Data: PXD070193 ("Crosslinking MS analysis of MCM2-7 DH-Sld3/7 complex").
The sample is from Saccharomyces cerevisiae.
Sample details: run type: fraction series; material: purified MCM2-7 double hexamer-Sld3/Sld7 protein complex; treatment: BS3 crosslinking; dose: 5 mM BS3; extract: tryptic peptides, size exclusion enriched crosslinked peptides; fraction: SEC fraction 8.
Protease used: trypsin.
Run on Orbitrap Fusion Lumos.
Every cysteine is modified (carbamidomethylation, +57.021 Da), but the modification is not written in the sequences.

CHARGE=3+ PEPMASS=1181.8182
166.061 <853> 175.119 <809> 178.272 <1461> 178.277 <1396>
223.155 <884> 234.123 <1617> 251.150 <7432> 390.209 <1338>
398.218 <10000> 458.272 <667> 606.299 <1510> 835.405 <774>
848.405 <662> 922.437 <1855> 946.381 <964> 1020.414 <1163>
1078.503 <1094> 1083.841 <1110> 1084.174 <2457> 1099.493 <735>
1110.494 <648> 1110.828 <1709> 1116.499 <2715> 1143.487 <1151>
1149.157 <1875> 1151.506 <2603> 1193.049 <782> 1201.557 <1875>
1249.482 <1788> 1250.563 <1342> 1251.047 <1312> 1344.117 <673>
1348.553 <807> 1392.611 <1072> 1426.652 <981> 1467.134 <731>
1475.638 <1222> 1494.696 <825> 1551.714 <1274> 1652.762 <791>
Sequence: LHFPS[Phospho]S[Phospho]SQPHVSNSQTGPFVNDSTQFS[Phospho]SQR [very low] or LHFPS[Phospho]SS[Phospho]QPHVSNSQTGPFVNDSTQFS[Phospho]SQR [very low] or LHFPSS[Phospho]S[Phospho]QPHVSNSQTGPFVNDSTQFS[Phospho]SQR [very low]
Precursor neutral mass: 3542.433 Da
Interpreted peaks (first sequence): 175.119 [y1], 223.155 [a2], 251.150 [b2], 390.209 [y3], 398.218 [b3], 606.299 [y5-H3PO4], 835.405 [y7-H3PO4], 922.437 [y8-H3PO4], 946.381 [b8-H3PO4], 1020.414 [y8], 1149.157 [p-H3PO4+++], 1151.506 [y10-H3PO4], 1201.557 [y22-H3PO4++], 1249.482 [y10], 1348.553 [y11], 1392.611 [y25-H3PO4++], 1494.696 [y13-H3PO4], 1551.714 [y14-H3PO4], 1652.762 [y15-H3PO4]